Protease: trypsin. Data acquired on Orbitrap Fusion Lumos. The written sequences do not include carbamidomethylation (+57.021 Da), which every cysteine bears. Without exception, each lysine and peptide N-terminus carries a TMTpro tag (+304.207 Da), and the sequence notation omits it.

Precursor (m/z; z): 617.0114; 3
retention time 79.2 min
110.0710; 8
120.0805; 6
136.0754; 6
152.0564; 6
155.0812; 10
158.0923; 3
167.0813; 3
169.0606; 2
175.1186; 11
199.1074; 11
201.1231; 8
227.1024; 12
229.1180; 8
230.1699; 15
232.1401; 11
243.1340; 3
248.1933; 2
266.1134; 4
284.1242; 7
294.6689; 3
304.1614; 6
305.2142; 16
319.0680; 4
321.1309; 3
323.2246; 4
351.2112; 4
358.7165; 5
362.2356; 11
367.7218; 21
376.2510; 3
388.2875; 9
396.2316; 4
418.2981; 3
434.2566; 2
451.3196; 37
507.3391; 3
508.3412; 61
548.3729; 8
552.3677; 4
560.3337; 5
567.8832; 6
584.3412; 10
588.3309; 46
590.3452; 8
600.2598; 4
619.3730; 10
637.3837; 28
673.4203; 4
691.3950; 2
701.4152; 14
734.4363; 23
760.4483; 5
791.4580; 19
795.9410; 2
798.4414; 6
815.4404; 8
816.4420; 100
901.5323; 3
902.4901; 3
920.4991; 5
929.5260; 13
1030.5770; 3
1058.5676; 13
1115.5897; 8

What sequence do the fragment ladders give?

The precursor ion at m/z 617.0114 carries charge 3+, so its neutral mass is 1848.012 Da.

In the y series, reading runs from the C-terminus and begins at water plus a proton (19.018):
y1 451.3196: +432.3018 = K(+304.21)
y2 508.3412: +57.0216 = G
y3 637.3837: +129.0425 = E
y4 734.4363: +97.0526 = P
y5 791.4580: +57.0217 = G
y6 920.4991: +129.0411 = E
Beyond the last y ion, up to the whole peptide (MH+): 928.52 = a gap (residues unknown)

b-ion ladder, read starting at the N-terminus, from a single proton (1.007):
b1 362.2356: +361.2283 = G with the terminal +304.21
b3 588.3309: +226.0953 = a mass that would fit E + P
b4 701.4152: +113.0843 = L/I
b5 816.4420: +115.0268 = D
b6 929.5260: +113.0840 = L/I
b7 1058.5676: +129.0416 = E
b8 1115.5897: +57.0221 = G

These steps get as far as G[226.0953 Da]LDLEGPEGK, leaving the gaps open. I and L are not distinguished.

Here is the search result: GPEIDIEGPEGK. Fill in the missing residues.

226.0953 = PE (calculated 226.095)
Whole peptide: calculated 1848.013 Da, measured 1848.012.

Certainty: 0.99
Peak identities: 155.0812 -> internal GP | 199.1074 -> internal PE-CO | 201.1231 -> internal ID-CO | 227.1024 -> internal PE | 229.1180 -> internal ID | 243.1340 -> internal EI | 266.1134 -> internal EGP-H2O | 284.1242 -> internal EGP | 305.2142 -> cleaved tag | 358.7165 -> y4-H2O++ | 362.2356 -> b1+ | 367.7218 -> y4++ | 396.2316 -> y5++ | 451.3196 -> y1+ | 508.3412 -> y2+ | 560.3337 -> a3+ | 588.3309 -> b3+ | 619.3730 -> y3-H2O+ | 637.3837 -> y3+ | 673.4203 -> a4+ | 701.4152 -> b4+ | 734.4363 -> y4+ | 791.4580 -> y5+ | 816.4420 -> b5+ | 901.5323 -> a6+ | 902.4901 -> y6-H2O+ | 920.4991 -> y6+ | 929.5260 -> b6+ | 1030.5770 -> a7+ | 1058.5676 -> b7+ | 1115.5897 -> b8+